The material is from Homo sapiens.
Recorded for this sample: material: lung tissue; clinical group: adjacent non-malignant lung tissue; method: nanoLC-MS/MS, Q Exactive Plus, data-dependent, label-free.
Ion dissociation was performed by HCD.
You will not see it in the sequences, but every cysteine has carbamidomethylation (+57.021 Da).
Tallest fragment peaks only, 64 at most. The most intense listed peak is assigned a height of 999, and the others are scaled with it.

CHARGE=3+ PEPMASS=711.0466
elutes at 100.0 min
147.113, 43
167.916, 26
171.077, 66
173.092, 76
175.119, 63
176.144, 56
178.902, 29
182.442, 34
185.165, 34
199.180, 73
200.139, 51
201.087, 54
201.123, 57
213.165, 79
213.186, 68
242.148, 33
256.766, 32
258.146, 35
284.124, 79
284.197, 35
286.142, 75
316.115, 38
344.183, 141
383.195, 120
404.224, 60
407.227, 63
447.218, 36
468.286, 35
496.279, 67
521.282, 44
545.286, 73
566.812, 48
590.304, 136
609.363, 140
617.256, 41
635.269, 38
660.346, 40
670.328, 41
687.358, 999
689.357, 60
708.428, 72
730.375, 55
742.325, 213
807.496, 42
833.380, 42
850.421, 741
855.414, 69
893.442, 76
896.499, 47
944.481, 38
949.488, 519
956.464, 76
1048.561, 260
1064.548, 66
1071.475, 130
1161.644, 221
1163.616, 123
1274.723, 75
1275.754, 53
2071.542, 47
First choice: DAGGETLGRLLVVYPWTQR
Probability correct: 99%
Mods: none
Precursor error: -2.0 ppm
Matched intensity: 52%
Bonds covered: 9 of 18
Observed mass: 2130.118 Da
What each peak is: [(175.119, "y1"), (344.183, "y5^2"), (404.224, "y3"), (590.304, "y4"), (670.328, "y5-NH3"), (687.358, "y5"), (850.421, "y6"), (949.488, "y7"), (1048.561, "y8"), (1161.644, "y9"), (1274.723, "y10")]